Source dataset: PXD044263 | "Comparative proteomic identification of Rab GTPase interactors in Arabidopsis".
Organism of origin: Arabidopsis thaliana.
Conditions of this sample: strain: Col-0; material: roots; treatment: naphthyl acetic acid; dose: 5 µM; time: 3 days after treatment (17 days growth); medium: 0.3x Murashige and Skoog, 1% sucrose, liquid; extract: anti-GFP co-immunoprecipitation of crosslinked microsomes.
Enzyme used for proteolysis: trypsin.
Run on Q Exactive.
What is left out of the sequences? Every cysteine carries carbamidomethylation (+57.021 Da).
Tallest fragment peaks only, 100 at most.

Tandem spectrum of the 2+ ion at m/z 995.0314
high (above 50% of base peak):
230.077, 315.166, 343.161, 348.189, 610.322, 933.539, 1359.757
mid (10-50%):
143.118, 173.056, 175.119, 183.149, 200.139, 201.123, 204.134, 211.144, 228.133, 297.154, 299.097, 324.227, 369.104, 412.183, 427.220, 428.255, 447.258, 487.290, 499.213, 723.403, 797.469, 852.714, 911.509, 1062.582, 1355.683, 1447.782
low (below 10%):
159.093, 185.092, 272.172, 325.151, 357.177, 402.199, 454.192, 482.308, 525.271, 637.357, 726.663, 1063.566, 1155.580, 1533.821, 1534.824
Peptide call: N[+0.9840]GGILSSPSIEPIIYVGSGK 0.98
Mass error: +0.8 ppm
Matched intensity: 72%
Bonds covered: 12 of 19
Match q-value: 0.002
Residues whose order the peaks leave open: N1-G2, P8-I10, P12-I13, G17-S18, G19-K20
Explained peaks: y2 204.134, y4 348.189, y5 447.258, y6 610.322, y7 723.403, y9 933.539, y10 1062.582, y13 1359.757, y15 1533.821, b2 173.056, b3 230.077, b4 343.161, b4-H2O 325.151, b6-H2O 525.271, a4 315.166, internal PI-CO 183.149, internal SP 185.092, internal LS 201.123, internal PI 211.144, internal GGI 228.133, internal PII 324.227, internal PSIE 427.220, internal PIIY 487.290, internal PSIEPI 637.357